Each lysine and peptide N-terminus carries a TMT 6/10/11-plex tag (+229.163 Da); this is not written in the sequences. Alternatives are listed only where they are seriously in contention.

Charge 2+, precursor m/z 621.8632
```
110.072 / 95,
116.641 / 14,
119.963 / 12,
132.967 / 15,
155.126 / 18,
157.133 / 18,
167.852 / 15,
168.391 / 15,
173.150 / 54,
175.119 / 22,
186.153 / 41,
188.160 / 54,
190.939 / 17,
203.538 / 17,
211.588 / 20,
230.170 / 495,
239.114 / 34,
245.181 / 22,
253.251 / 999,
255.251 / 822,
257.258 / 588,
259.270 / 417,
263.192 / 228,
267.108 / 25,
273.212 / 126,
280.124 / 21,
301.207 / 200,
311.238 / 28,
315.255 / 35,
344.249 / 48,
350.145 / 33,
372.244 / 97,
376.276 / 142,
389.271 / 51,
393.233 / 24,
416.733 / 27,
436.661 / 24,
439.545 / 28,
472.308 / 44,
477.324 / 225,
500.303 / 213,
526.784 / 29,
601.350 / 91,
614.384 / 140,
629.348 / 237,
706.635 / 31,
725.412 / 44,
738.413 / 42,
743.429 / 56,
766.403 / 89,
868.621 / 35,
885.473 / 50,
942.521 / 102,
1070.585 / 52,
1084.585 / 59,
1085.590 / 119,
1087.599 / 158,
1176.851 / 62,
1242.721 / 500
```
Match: AAQEHTK
Posterior probability: 0.99
Could also be: none in contention
Modifications: only the fixed ones
Elemental formula: C48[13C]8H93N13[15N]2O16
Monoisotopic mass: 1241.7134 Da
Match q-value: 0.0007
Species: Pisum sativum
Neutral mass: 1241.712 Da
Residues the ladder does not order: none
What each peak is: 376.276 is y1 | 477.324 is y2 | 614.384 is y3 | 743.429 is y4 | 942.521 is y6 | 301.207 is b1 | 372.244 is b2 | 500.303 is b3 | 629.348 is b4 | 766.403 is b5 | 725.412 is y4-18 | 273.212 is a1 | 344.249 is a2 | 472.308 is a3 | 601.350 is a4 | 738.413 is a5 | 1242.721 is parent | 110.072 is imm H | 230.170 is cleaved tag

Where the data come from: Sample organism: Lathyrus oleraceus subsp. oleraceus. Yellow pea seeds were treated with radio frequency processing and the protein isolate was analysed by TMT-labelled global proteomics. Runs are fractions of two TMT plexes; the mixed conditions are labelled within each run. Conditions of this sample: material: seed protein isolate. Digestion protease: trypsin. The instrument in this experiment was Q Exactive.